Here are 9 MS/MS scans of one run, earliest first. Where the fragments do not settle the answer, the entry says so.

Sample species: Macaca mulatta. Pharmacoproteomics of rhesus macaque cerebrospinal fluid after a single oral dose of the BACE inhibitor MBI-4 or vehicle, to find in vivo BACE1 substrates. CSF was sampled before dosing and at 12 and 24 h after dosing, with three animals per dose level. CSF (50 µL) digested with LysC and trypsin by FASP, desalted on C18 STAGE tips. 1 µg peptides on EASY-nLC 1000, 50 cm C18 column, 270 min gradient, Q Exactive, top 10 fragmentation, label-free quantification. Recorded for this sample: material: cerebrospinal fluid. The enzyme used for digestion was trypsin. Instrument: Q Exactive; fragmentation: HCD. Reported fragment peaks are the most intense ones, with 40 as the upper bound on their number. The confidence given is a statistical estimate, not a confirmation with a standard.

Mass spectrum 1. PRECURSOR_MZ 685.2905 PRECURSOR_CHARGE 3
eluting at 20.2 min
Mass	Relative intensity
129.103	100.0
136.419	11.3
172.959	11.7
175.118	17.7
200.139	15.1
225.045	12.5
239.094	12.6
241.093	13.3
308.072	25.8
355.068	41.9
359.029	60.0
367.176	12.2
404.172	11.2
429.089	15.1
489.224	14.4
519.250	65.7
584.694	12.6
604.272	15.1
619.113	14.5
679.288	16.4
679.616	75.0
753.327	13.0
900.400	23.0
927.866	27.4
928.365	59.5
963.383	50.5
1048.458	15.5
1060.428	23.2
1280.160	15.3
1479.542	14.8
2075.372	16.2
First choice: KASDDSNEHSDVIDSQER with a sodium ion in place of a proton (+21.982 Da) (unlocalised)
Probability correct: 0.40
Identified fragments: 175.118 = y(1); 519.250 = y(4); 604.272 = y(10)++; 927.866 = y(16)++; 963.383 = y(17)++; 200.139 = b(2); 679.288 = precursor-H2O+++; 679.616 = precursor-NH3+++; 928.365 = y(16)++ 13C

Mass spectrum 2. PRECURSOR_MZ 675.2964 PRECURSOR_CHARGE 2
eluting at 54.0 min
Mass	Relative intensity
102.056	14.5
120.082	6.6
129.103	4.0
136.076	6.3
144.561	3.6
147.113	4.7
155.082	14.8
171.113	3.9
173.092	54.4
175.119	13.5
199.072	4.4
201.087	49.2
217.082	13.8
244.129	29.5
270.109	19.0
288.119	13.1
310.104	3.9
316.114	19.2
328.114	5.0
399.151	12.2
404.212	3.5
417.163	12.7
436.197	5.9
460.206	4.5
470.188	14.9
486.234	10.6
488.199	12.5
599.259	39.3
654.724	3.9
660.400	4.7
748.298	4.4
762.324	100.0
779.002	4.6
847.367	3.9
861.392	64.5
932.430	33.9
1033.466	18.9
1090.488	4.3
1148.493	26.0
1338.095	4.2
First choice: AEDTAVYYC(+57.02)TR isolated at M+1
Probability correct: 0.99
Mods: carbamidomethylation on C9
Share of listed intensity explained: 77%
Backbone bonds with an ion: 8 of 10
Identified fragments: 175.119 = y(1); 436.197 = y(3); 599.259 = y(4); 762.324 = y(5); 861.392 = y(6); 932.430 = y(7); 1148.493 = y(9); 201.087 = b(2); 316.114 = b(3); 417.163 = b(4); 488.199 = b(5); 399.151 = b(4)-H2O; 470.188 = b(5)-H2O; 173.092 = a(2); 288.119 = a(3); 460.206 = a(5); 171.113 = int AV; 199.072 = int DT-H2O; 217.082 = int DT; 102.056 = immonium E; 136.076 = immonium Y

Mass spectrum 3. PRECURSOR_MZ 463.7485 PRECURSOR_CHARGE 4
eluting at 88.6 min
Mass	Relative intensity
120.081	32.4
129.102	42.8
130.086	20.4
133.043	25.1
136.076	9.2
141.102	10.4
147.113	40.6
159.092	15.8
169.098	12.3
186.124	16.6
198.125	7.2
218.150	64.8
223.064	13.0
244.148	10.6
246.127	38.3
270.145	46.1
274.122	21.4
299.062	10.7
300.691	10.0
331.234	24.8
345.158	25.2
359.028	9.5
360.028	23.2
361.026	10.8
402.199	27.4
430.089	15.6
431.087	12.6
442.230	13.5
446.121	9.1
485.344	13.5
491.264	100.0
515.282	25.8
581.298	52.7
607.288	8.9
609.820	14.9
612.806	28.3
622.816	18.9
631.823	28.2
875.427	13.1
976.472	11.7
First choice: TK(+57.02)DLLFRDDTVC(+57.02)LAK
Probability correct: 0.70
Identified fragments: 147.113 = y(1); 218.150 = y(2); 331.234 = y(3); 491.264 = y(4); 612.806 = y(10)++; 402.199 = b(3); 515.282 = b(4); 581.298 = b(9)++; 631.823 = b(10)++; 129.102 = y(1)-H2O; 130.086 = y(1)-NH3; 270.145 = b(2)-NH3; 622.816 = b(10)-H2O++; 246.127 = int C(+57.02)L-CO; 274.122 = int C(+57.02)L; 345.158 = int C(+57.02)LA; 120.081 = immonium F; 133.043 = immonium C(cam)

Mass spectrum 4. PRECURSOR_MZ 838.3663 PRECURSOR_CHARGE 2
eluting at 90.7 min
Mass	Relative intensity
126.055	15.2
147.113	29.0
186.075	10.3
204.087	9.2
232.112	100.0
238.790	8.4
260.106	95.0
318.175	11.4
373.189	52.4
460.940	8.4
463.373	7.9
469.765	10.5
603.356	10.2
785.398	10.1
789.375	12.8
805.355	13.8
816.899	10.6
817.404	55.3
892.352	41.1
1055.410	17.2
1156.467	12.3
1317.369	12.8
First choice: C(+57.02)VLFTYGGC(+57.02)QGN(+0.98)GNK
Probability correct: 0.90
Mods: carbamidomethylation on C1, carbamidomethylation on C9 and deamidation on N12
Mass error: +3.0 ppm
Share of listed intensity explained: 65%
Backbone bonds with an ion: 7 of 14
Identified fragments: 147.113 = y(1); 318.175 = y(3); 892.352 = y(9); 1055.410 = y(10); 1156.467 = y(11); 260.106 = b(2); 373.189 = b(3); 232.112 = a(2)

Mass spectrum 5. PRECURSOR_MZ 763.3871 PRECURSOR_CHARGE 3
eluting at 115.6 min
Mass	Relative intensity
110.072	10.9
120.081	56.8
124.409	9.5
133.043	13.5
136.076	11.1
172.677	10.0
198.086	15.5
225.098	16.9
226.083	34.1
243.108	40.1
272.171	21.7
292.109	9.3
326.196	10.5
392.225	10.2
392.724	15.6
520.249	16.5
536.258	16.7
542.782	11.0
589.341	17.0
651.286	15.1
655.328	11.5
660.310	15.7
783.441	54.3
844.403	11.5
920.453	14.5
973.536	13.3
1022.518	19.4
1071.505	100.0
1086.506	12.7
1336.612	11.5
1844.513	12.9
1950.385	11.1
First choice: QNPSSPLQHLIPGSNLDSEPR isolated at M+2
Probability correct: 0.60
Identified fragments: 272.171 = y(2); 1071.505 = y(10); 536.258 = y(10)++; 1022.518 = y(19)++; 243.108 = b(2); 225.098 = b(2)-H2O; 226.083 = b(2)-NH3; 542.782 = b(10)-H2O++; 589.341 = int PLQHL; 110.072 = immonium H

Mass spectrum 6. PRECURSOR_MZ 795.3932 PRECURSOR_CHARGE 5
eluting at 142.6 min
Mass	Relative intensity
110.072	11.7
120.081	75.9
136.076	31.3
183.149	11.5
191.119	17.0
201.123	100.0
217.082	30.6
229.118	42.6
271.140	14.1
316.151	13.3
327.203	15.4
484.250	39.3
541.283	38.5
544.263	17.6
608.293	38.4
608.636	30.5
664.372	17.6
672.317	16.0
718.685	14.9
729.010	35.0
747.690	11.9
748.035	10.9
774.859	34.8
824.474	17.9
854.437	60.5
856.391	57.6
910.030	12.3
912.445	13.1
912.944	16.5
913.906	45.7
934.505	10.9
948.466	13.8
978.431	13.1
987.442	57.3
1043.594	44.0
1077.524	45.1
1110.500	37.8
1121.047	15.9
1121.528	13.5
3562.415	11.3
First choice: DISEVVTPRFLC(+57.02)TGGVSPYADPNTC(+57.02)RGDSGGPLIVHK isolated at M+1
Probability correct: 0.60
Identified fragments: 854.437 = y(16)++; 608.293 = y(17)+++; 1077.524 = y(20)++; 718.685 = y(20)+++; 1121.047 = y(21)++; 747.690 = y(21)+++; 229.118 = b(2); 316.151 = b(3); 544.263 = b(5); 201.123 = a(2); 217.082 = int SE; 110.072 = immonium H; 120.081 = immonium F; 136.076 = immonium Y

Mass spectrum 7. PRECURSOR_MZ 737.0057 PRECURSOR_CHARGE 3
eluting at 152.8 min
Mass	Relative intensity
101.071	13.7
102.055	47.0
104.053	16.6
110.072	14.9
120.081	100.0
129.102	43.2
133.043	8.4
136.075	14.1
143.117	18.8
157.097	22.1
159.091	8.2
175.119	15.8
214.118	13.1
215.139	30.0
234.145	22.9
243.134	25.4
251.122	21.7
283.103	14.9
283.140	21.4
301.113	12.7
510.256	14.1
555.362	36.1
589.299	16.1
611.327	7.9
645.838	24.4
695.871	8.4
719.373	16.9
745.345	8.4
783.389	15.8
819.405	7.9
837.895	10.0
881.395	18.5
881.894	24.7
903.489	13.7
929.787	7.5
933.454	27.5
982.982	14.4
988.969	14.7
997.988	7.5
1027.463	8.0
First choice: (+43.01)-LGSFSWDNC(+57.02)DEGKDPAVIR
Probability correct: 0.35
Identified fragments: 175.119 = y(1); 555.362 = y(5); 881.395 = y(15)++; 157.097 = b(1); 214.118 = b(2); 283.140 = b(3)-H2O; 129.102 = a(1); 102.055 = immonium E; 120.081 = immonium F; 133.043 = immonium C(cam); 159.091 = immonium W; 881.894 = y(15)++ 13C

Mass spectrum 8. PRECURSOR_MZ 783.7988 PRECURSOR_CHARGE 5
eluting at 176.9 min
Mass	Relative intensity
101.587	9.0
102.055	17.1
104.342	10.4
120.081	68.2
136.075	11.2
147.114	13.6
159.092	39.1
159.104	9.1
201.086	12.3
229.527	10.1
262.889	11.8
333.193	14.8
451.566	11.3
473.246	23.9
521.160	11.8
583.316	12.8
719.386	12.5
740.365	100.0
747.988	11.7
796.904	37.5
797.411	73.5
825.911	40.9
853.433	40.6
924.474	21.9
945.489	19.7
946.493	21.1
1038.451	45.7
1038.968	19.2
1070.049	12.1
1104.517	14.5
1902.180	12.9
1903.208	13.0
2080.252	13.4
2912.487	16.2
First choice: ASHLGLARSNLDEDIIAEENIVSRSEFPESWLWK isolated at M+3
Probability correct: 0.50
Other candidates: ASHLGLARSNLDEDIIAEEN(+0.98)IVSRSEFPESWLWK isolated at M+2 (0.05)
A deamidated peptide is hard to tell from a heavier isotope of the unmodified one.
Identified fragments (best match): 147.114 = y(1); 333.193 = y(2); 719.386 = y(5); 945.489 = y(7); 473.246 = y(7)++; 825.911 = y(13)++; 740.365 = b(14)++; 796.904 = b(15)++; 853.433 = b(16)++; 201.086 = int AE; 102.055 = immonium E; 120.081 = immonium F; 159.092 = immonium W; 797.411 = b(15)++ 13C; 946.493 = y(7) 13C

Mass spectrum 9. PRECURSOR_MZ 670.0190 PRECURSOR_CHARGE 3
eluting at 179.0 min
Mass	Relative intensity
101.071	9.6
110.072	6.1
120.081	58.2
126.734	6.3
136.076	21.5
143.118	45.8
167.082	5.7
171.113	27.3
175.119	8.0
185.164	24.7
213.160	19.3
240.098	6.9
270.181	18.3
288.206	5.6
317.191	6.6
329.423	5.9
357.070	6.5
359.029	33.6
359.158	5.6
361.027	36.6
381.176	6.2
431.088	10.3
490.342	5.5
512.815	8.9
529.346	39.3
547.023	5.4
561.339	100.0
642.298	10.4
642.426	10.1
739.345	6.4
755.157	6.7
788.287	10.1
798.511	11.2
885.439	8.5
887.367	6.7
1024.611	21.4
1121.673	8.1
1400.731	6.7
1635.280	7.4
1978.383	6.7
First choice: ADQDVGSDVPPEGVLGALLR
Probability correct: 0.90
Mods: none
Mass error: +3.9 ppm
Share of listed intensity explained: 40%
Backbone bonds with an ion: 7 of 19
Termini: one end was not made by the enzyme
Identified fragments: 175.119 = y(1); 288.206 = y(2); 529.346 = y(5); 642.426 = y(6); 798.511 = y(8); 1024.611 = y(10); 512.815 = y(10)++; 1121.673 = y(11); 561.339 = y(11)++; 887.367 = b(9); 270.181 = int GVL; 359.158 = int DVGS; 381.176 = int PPEG; 101.071 = immonium Q